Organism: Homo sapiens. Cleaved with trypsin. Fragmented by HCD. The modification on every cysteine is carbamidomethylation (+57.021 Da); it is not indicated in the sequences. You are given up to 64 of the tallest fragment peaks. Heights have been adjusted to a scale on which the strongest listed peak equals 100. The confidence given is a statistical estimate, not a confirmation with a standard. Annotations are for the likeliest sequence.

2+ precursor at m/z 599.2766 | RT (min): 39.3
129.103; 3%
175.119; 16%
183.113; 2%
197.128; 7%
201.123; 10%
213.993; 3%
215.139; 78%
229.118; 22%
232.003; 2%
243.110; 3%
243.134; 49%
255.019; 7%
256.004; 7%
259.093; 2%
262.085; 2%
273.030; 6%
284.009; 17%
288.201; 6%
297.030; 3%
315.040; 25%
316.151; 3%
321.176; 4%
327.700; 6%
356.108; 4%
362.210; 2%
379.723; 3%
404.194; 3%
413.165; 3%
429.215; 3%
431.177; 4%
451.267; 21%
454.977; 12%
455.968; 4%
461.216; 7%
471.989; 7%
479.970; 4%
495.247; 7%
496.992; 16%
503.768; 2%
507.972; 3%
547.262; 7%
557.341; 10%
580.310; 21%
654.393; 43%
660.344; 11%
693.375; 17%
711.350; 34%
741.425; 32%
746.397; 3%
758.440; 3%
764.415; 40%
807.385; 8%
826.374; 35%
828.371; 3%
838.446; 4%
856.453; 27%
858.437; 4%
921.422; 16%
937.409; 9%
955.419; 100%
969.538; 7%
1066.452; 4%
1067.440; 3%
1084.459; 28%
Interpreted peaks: y1 = 175.119; y2 = 288.201; y3 = 451.267; y4 = 580.310; y5 = 711.350; y6 = 826.374; y7 = 955.419; y8 = 1084.459; b2 = 243.134; y7-H2O = 937.409; y8-H2O = 1066.452; y8-NH3 = 1067.440; a2 = 215.139; internal EE = 259.093
Proposed peptide: LEEDMEYLR
Certainty: 99%
Also possible: -
Formula: C51H80N12O19S; Calculated monoisotopic mass: 1196.5383 Da; Mass error: +0.3 ppm; Intensity explained: 47%; Cleavages seen: 8 of 8; Species: Homo sapiens; Order not fixed by the main ion series: none